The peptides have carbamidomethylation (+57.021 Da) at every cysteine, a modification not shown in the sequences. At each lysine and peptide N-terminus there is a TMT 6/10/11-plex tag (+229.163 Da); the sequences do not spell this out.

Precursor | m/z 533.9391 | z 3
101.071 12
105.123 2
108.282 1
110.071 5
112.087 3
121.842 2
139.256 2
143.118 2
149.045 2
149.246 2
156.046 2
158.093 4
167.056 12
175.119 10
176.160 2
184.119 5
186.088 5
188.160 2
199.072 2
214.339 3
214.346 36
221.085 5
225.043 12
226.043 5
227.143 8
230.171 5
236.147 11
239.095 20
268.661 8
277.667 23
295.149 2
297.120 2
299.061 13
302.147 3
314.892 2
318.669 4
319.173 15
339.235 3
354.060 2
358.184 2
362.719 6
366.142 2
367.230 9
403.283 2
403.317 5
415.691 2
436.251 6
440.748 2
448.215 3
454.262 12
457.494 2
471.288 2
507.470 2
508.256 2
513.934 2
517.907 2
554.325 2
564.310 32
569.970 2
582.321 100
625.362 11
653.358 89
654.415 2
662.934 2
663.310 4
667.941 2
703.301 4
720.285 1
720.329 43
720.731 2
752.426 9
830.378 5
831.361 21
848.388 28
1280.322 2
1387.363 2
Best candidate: HSQAVQGQSEGSR [near certain]
Mods: only the fixed ones | Molecular formula: C61[13C]4H107N22[15N]O24 | Theoretical neutral mass: 1598.7964 Da | Mass error: -0.6 ppm | Share of listed intensity explained: 67% | Bond coverage: 10 of 12 | From protein: Filaggrin (FLG, P20930) | Species: Homo sapiens | Observed mass: 1598.795 Da | Order not fixed by the main ion series: Q8-S9, G11-S12
Fragment ions:
  175.119 y1
  319.173 y3
  448.215 y4
  663.310 y6
  720.329 y7
  848.388 y8
  367.230 b1
  184.119 b1²⁺
  454.262 b2
  582.321 b3
  653.358 b4
  752.426 b5
  440.748 b6²⁺
  158.093 y1-NH3
  302.147 y3-NH3
  703.301 y7-NH3
  830.378 y8-H2O
  831.361 y8-NH3
  415.691 y8-H2O²⁺
  436.251 b2-H2O
  564.310 b3-H2O
  318.669 b4-NH3²⁺
  339.235 a1
  554.325 a3
  625.362 a4
  186.088 int QG
  101.071 imm. Q
  110.071 imm. H
  112.087 imm. R-NH3
  230.171 intact tag

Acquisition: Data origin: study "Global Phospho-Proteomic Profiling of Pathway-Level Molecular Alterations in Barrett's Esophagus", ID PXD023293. Taxon: Homo sapiens. Conditions of this sample: material: esophageal biopsy; multiplexed: Barrett's esophagus, paired adjacent normal and non-Barrett's control biopsies. Cleavage enzyme: trypsin. Run on Q Exactive HF-X. Processing: isotope clusters collapsed and converted to charge 1; other peaks left as measured.